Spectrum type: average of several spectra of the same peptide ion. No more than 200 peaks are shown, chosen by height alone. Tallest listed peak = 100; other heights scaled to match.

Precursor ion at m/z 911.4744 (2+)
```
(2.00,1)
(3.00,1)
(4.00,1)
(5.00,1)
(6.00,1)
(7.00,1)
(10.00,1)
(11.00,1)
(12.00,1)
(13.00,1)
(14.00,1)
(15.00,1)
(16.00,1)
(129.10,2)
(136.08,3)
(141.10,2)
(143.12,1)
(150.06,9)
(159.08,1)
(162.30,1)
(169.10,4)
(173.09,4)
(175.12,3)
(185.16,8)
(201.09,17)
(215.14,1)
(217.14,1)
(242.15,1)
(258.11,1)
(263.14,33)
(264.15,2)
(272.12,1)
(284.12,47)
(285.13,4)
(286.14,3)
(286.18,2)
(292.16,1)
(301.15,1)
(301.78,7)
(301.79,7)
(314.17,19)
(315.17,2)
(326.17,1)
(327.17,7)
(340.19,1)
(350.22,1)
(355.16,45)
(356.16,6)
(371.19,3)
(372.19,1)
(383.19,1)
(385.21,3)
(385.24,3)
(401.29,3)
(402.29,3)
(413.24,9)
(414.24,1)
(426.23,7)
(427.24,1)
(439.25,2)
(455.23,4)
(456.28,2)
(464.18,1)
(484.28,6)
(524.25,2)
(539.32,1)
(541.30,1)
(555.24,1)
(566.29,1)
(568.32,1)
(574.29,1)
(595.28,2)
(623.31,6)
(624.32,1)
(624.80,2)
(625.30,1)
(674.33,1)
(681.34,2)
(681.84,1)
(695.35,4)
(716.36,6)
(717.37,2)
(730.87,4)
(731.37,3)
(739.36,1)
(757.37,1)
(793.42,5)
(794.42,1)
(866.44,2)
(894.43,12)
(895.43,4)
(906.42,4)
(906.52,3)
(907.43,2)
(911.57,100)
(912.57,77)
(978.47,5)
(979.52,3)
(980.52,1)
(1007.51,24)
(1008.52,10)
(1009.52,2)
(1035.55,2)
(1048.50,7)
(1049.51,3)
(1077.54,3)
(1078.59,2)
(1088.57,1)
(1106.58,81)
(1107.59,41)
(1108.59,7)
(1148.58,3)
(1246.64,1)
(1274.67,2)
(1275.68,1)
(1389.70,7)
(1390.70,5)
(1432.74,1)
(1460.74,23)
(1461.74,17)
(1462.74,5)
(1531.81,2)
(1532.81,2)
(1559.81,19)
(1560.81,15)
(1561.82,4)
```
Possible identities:
1) AEIVAGSEHIVPADAVIM (confidence 99%)
Modifications: none
Molecular formula: C80H132N20O26S
Theoretical neutral mass: 1820.9342 Da
Organism: Escherichia coli
Order taken from the database: A1-E2, S7-E8, P12-A13
Ion assignments: 141.10 internal PA-CO, 150.06 y1, 169.10 internal PA, 173.09 a2, 201.09 b2, 258.11 internal ADA, 263.14 y2, 264.15 y2 iso1, 284.12 internal PAD, 285.13 internal PAD iso1, 286.14 internal DAV, 286.18 a3, 314.17 b3, 315.17 b3 iso1, 350.22 internal HIV, 355.16 internal PADA, 356.16 internal PADA iso1, 383.19 internal VPAD, 385.24 a4, 413.24 b4, 414.24 b4 iso1, 456.28 a5, 484.28 b5, 541.30 b6, 695.35 b14^2, 716.36 y7, 717.37 y7 iso1, 730.87 b15^2, 731.37 b15^2 iso1, 739.36 b8-H2O, 757.37 b8, 866.44 a9, 894.43 b9, 895.43 b9 iso1, 979.52 a10, 980.52 a10 iso1, 1007.51 b10, 1008.52 b10 iso1, 1009.52 b10 iso2, 1078.59 a11, 1088.57 b11-H2O, 1106.58 b11, 1107.59 b11 iso1, 1108.59 b11 iso2, 1274.67 b13, 1275.68 b13 iso1, 1389.70 b14, 1390.70 b14 iso1, 1432.74 a15, 1460.74 b15, 1461.74 b15 iso1, 1462.74 b15 iso2, 1531.81 a16, 1532.81 a16 iso1, 1559.81 b16, 1560.81 b16 iso1, 1561.82 b16 iso2

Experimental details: The sample material stems from Escherichia coli. Fragmentation by HCD.